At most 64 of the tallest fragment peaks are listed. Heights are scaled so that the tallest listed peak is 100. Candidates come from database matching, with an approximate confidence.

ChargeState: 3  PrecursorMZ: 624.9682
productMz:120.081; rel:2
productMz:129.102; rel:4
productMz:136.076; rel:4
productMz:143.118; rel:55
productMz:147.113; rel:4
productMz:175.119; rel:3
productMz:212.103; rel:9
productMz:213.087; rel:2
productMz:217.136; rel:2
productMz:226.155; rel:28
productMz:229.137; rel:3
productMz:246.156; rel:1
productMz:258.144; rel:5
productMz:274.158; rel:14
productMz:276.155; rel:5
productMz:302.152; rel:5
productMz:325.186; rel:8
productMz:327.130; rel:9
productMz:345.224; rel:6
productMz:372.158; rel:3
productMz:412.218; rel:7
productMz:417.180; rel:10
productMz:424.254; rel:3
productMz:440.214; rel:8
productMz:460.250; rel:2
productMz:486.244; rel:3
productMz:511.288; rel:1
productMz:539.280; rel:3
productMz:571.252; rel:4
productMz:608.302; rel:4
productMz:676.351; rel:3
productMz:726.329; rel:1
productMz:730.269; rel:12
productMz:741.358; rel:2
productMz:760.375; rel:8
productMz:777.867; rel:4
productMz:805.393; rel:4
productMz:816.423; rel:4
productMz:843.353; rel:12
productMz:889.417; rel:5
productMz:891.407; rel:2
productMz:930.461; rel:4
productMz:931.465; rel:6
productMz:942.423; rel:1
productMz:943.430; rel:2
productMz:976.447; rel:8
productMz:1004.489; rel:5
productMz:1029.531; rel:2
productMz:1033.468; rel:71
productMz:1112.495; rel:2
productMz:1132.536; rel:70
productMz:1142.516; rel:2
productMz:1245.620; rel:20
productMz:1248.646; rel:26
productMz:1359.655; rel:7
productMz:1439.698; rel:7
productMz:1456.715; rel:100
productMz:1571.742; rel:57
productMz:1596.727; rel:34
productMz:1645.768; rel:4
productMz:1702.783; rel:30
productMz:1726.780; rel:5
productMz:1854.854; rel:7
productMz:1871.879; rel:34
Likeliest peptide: (cam)-IMDPNIVGSEHYDVAR
How sure: leaning, 75%
Could also be: IM(cam)DPNIVGSEHYDVAR [doubtful, 15%]
The peaks do not settle the modification site.
Protein match: ATP synthase F(1) complex subunit beta, mitochondrial (ATP5F1B, P06576)
Protein positions: 407-422
Species: Homo sapiens
Precursor neutral mass: 1871.883 Da
Matched peaks for the leading candidate:
136.08 Y immonium
143.12 a1
175.12 y1
212.10 int. PN
213.09 int. DP
246.16 y2
274.16 a2
302.15 b2
325.19 int. PNI
327.13 int. DPN
345.22 y3
417.18 b3
424.25 int. PNIV
440.21 int. DPNI
460.25 y4
486.24 y13^3+
741.36 b6
760.38 y6
777.87 y14-NH3^2+
889.42 y7
976.45 y8
1033.47 y9
1132.54 y10
1245.62 y11
1359.66 y12
1439.70 y13-NH3
1456.72 y13
1571.74 y14
1702.78 y15

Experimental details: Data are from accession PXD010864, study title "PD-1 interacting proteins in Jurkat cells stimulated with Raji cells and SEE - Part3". Source organism: Homo sapiens. Sample conditions: strain: Jurkat T cells with Raji B cells; material: cell lysate; extract: Strep-Tactin affinity purification of PD-1 complexes. enzyme=trypsin. Note that the instrument was Orbitrap Fusion Lumos. Multiply charged fragments may be listed at their singly charged m/z, since the data were charge-deconvoluted.